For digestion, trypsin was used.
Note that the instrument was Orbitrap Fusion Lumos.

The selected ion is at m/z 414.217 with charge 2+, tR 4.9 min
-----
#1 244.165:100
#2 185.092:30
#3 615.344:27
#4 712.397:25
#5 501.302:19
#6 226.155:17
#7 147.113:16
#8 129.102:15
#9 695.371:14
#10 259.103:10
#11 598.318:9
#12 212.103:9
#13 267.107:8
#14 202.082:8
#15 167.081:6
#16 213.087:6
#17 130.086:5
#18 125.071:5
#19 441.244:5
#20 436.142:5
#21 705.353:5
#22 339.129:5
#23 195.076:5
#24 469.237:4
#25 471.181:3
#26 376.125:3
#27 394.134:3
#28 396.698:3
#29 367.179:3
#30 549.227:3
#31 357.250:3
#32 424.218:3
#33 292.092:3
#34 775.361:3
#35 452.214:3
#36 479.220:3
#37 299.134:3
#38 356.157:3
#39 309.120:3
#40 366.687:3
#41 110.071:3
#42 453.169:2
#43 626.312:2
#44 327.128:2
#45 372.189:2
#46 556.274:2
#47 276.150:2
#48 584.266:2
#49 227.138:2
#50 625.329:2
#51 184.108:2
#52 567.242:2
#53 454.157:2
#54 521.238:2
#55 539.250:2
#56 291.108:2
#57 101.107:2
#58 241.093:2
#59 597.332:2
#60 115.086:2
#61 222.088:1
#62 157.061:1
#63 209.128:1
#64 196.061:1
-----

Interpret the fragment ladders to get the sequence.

Precursor m/z = 414.217, charge = 2+, neutral mass = 826.419 Da.

The y ladder begins at 19.018 (water plus a proton) and is read from the C-terminus:
y1 147.113: +128.095 = K
y2 244.165: +97.052 = P
y3 357.250: +113.085 = L/I
y5 501.302: +144.052 = tentatively G + S, order unknown
y6 615.344: +114.042 = N
y7 712.397: +97.053 = P
Delta mass, final y ion to intact peptide (MH+): 115.03 = D

We read the b series from the N-terminus, starting from a proton (1.007):
b2 213.087: +212.080 = tentatively D + P, order unknown
b3 327.128: +114.041 = N
b5 471.181: +144.053 = tentatively G + S, order unknown
b6 584.266: +113.085 = L/I
Remainder from the last b ion to MH+ minus water: 225.15 = tentatively K + P, order unknown

Together the steps give DPN<144.053>LPK, with each open stretch written as its mass. Mass does not tell L from I, so L stands for either.

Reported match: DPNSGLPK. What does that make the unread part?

Gap 144.053 -> SG (144.053)
The whole peptide comes to 826.418 Da, against 826.419 measured.

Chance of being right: 99%
Fragment assignments: 101.107 is imm(K), 129.102 is y1-H2O+, 130.086 is y1-NH3+, 147.113 is y1+, 184.108 is int PN-CO, 185.092 is a2+, 195.076 is b2-H2O+, 202.082 is int NS, 212.103 is int PN, 213.087 is b2+, 226.155 is y2-H2O+, 227.138 is y2-NH3+, 241.093 is int NSG-H2O, 244.165 is y2+, 259.103 is int NSG, 299.134 is a3+, 309.120 is b3-H2O+, 327.128 is b3+, 356.157 is int PNSG, 357.250 is y3+, 372.189 is int NSGL, 453.169 is b5-H2O+, 454.157 is b5-NH3+, 469.237 is int PNSGL, 471.181 is b5+, 501.302 is y5+, 556.274 is a6+, 567.242 is b6-NH3+, 584.266 is b6+, 597.332 is y6-H2O+, 598.318 is y6-NH3+, 615.344 is y6+, 695.371 is y7-NH3+, 712.397 is y7+